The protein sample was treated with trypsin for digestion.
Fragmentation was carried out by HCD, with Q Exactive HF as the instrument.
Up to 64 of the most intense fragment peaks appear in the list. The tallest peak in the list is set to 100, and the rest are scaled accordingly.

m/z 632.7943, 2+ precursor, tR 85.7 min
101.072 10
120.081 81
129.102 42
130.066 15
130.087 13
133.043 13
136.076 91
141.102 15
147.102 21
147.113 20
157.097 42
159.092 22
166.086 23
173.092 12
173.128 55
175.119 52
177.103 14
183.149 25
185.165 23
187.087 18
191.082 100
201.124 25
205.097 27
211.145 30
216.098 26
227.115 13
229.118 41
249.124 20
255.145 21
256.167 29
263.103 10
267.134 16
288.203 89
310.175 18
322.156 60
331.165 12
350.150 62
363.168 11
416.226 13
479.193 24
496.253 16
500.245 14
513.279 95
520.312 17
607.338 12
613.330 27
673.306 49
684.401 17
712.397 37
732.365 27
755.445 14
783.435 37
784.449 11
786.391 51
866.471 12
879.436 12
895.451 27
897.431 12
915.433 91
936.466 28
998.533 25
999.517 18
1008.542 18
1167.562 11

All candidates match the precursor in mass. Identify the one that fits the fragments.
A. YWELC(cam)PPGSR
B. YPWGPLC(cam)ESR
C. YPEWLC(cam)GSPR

A (YWELC(cam)PPGSR).

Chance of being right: 99%
Marked peaks: {"133.043": "imm(C(cam))", "136.076": "imm(Y)", "159.092": "imm(W)", "175.119": "y1", "322.156": "a2", "350.150": "b2", "416.226": "y4", "479.193": "b3", "496.253": "y5-NH3", "513.279": "y5", "673.306": "y6", "786.391": "y7", "897.431": "y8-H2O", "915.433": "y8"}